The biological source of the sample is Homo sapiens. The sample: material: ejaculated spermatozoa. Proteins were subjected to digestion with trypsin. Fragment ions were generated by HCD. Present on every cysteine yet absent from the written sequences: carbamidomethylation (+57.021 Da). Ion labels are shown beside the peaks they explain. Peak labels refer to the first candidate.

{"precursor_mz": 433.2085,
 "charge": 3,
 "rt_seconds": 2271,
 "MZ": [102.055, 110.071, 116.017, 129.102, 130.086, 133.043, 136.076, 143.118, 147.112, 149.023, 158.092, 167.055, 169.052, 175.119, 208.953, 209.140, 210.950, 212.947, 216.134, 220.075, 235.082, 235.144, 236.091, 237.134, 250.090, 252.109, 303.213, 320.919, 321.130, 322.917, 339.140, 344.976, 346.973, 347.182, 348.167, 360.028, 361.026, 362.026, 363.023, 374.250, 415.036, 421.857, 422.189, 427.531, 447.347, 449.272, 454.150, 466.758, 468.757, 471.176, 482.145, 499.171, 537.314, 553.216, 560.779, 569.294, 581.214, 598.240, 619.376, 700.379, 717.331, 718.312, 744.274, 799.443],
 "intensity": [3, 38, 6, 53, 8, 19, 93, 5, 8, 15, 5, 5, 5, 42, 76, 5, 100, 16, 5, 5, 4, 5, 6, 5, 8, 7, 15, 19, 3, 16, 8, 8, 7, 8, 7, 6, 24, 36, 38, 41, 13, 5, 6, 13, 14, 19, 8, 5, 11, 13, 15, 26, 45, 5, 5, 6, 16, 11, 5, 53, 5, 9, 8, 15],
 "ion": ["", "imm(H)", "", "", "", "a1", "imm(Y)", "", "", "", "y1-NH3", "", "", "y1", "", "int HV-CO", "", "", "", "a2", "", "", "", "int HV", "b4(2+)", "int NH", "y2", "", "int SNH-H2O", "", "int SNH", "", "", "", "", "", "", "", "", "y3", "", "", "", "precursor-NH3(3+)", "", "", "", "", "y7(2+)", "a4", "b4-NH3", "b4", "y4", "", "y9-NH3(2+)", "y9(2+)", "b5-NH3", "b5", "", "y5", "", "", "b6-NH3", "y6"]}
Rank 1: CSNHVYYAKR, probability 99%
Modified residues: only the fixed ones | Formula: C56H84N18O16S | Mass error: +0.3 ppm | Matched intensity: 48% | Cleavages seen: 8 of 9 | Taxon: Homo sapiens | Precursor neutral mass: 1296.604 Da